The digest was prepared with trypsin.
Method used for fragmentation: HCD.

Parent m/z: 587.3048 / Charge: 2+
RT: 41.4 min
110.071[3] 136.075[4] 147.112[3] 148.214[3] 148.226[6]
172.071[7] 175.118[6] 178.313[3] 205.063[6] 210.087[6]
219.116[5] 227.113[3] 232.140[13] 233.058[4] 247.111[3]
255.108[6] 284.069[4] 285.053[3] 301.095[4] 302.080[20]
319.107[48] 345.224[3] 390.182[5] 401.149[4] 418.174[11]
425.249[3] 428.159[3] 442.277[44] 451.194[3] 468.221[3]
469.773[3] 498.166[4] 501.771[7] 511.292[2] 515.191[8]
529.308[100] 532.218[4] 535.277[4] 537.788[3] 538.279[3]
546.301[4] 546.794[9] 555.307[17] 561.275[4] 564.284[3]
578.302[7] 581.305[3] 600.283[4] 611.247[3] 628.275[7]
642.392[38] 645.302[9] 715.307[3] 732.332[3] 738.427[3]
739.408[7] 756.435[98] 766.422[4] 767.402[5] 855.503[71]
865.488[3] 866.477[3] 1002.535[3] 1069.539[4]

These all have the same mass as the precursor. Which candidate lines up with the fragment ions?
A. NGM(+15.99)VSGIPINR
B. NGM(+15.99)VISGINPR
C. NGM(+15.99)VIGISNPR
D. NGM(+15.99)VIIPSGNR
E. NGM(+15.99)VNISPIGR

(E)
Matched b and y ions by option: 8 for A, 8 for B, 8 for C, 8 for D and 16 for E.

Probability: 99%
Ions assigned: 172.071 -> b2; 175.118 -> y1; 205.063 -> internal GM(+15.99); 219.116 -> internal M(+15.99)V-CO; 232.140 -> y2; 247.111 -> internal M(+15.99)V; 255.108 -> b3-CH4SO; 301.095 -> b3-H2O; 302.080 -> b3-NH3; 319.107 -> b3; 345.224 -> y3; 390.182 -> a4; 401.149 -> b4-NH3; 418.174 -> b4; 425.249 -> y4-NH3; 442.277 -> y4; 468.221 -> b5-CH4SO; 469.773 -> y9-CH4SO²⁺; 501.771 -> y9²⁺; 515.191 -> b5-NH3; 529.308 -> y5; 532.218 -> b5; 555.307 -> precursor-CH4SO²⁺; 578.302 -> precursor-H2O²⁺; 581.305 -> b6-CH4SO; 628.275 -> b6-NH3; 642.392 -> y6; 645.302 -> b6; 715.307 -> b7-NH3; 732.332 -> b7; 738.427 -> y7-H2O; 739.408 -> y7-NH3; 756.435 -> y7; 855.503 -> y8; 1002.535 -> y9